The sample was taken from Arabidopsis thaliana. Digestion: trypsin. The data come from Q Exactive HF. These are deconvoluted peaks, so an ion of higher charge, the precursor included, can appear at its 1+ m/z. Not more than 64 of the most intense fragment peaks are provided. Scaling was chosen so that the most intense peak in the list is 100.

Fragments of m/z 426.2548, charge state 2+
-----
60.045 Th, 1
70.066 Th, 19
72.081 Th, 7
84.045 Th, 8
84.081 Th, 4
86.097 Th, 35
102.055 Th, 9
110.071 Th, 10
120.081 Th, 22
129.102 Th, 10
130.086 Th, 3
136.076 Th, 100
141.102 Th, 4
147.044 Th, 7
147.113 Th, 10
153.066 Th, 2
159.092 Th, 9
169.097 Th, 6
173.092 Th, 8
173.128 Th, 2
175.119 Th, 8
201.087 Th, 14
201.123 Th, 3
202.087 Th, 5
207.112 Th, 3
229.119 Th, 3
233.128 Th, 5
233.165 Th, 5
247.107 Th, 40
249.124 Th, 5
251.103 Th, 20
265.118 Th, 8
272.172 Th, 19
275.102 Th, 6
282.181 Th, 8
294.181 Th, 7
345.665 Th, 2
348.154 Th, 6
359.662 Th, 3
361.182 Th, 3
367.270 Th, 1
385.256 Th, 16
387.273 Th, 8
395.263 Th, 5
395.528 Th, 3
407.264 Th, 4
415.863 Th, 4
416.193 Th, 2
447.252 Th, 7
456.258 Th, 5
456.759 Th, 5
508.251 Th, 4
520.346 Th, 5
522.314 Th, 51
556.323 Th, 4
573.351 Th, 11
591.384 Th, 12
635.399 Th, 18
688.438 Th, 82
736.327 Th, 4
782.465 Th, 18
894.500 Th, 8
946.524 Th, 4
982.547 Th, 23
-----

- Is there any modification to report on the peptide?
  None to report.

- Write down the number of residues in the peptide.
  Residues: 7.

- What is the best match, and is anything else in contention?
  YPALLFK, probability 99%

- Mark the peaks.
  - 136.076: imm(Y)
- 688.438: y6
- 86.097: imm(L/I)
- 120.081: imm(F)
- 70.066: imm(P)
- 591.384: y5
- 129.102: y1-H2O
- 147.113: y1
- 282.181: internal PAL
- 294.181: y2
- 169.097: internal PA
- 233.128: a2
- 520.346: y4
- 395.263: internal PALL
- 84.081: imm(K-NH3)
- 407.264: y3
- 141.102: internal PA-CO
- 130.086: y1-NH3

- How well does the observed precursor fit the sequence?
  The error is -0.3 ppm relative to the theoretical m/z of 426.2549.